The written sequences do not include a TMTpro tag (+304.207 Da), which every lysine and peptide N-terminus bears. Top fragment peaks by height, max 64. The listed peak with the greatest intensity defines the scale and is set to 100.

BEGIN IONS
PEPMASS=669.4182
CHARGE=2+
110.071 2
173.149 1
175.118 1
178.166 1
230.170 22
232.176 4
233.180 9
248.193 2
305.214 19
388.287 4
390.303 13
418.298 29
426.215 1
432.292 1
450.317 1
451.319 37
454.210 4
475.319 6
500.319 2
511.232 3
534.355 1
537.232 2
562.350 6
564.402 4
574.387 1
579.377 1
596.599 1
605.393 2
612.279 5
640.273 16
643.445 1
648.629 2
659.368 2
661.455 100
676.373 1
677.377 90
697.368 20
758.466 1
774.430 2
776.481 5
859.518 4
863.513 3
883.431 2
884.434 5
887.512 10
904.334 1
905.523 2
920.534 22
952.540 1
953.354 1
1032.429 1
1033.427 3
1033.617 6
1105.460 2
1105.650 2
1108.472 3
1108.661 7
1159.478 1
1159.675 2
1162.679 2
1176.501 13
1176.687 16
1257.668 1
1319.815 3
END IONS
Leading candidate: IGSDPLK
Assignment confidence: 0.99
Modified residues: only the fixed ones
Chemical formula: C48[13C]14H106N10[15N]4O17
Calculated mass: 1336.8211 Da
Mass error: +0.5 ppm
Backbone bonds with an ion: 6 of 6
Protein: Triadin (Trdn, E9Q9K5)
Species: Mus musculus
Precursor neutral mass: 1336.822 Da
Marked peaks:
y1: 451.319
y2: 564.402
y3: 661.455
y4: 776.481
y5: 863.513
y6: 920.534
b1: 418.298
b2: 475.319
b3: 562.350
b4: 677.377
b5: 774.430
b6: 887.512
y3-H2O: 643.445
y4-H2O: 758.466
b4-H2O: 659.368
a1: 390.303
a3: 534.355
a6: 859.518
cleaved tag: 305.214

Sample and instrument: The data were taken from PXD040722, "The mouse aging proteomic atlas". The origin of the sample is Mus musculus. Sample details: strain: C57BL/6J; genotype: wild type; mixed in run: ages 6, 15, 24 and 30 months. enzyme=trypsin. The instrument in this experiment was Orbitrap Fusion Lumos.